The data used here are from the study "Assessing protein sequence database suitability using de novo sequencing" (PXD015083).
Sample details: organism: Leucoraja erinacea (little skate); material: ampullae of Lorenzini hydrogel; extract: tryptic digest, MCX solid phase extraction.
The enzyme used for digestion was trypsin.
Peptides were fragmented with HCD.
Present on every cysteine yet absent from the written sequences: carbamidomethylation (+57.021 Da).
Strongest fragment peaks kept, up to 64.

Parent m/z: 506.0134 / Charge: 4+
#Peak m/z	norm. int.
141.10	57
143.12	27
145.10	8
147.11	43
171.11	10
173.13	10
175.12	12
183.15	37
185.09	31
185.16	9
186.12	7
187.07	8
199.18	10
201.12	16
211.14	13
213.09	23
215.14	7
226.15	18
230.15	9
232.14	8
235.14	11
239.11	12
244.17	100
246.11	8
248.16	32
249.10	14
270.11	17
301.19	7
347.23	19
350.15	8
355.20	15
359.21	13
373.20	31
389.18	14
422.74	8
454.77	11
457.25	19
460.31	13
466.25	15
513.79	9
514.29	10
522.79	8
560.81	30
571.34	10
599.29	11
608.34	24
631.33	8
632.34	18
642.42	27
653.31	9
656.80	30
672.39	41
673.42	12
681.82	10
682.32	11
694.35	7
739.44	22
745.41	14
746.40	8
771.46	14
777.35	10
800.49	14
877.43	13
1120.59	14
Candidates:
1. AVTHLDSVHETDGAQLVTK, probability 90%
Calculated mass: 2020.0225 Da
Mass error: +1.0 ppm
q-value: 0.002
Neutral mass: 2020.024 Da
Peptide ends: one end was not made by the enzyme
Assigned peaks: 244.17 a3 | 147.11 y1 | 248.16 y2 | 143.12 a2 | 347.23 y3 | 460.31 y4 | 682.32 b13++ M+1 | 571.34 y5-NH3 | 681.82 b13++ | 171.11 b2 | 230.15 y2-H2O | 653.31 b12++